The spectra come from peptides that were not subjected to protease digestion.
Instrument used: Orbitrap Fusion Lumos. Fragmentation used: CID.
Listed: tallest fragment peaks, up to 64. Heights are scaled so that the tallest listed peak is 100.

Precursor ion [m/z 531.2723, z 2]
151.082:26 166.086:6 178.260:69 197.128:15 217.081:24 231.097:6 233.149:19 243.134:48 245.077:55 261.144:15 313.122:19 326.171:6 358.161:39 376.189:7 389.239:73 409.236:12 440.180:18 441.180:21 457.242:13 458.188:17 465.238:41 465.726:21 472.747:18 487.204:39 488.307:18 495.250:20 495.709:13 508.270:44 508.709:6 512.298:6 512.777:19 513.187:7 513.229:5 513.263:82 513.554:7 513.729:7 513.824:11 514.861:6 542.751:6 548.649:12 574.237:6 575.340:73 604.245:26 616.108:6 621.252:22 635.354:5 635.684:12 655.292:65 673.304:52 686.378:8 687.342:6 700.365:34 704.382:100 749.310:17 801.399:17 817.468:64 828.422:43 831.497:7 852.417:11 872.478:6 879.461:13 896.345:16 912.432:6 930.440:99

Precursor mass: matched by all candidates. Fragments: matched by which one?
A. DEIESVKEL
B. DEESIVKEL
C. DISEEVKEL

Candidate A. b and y ions that find a matching peak: 15 for A, 11 for B and 8 for C.

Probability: 0.99
What each peak is:
217.081,a2
243.134,y2-H2O
245.077,b2
261.144,y2
358.161,b3
389.239,y3
409.236,y7++
465.726,b8++
487.204,b4
488.307,y4
574.237,b5
575.340,y5
655.292,b6-H2O
673.304,b6
686.378,y6-H2O
704.382,y6
801.399,b7
817.468,y7
912.432,b8-H2O
930.440,b8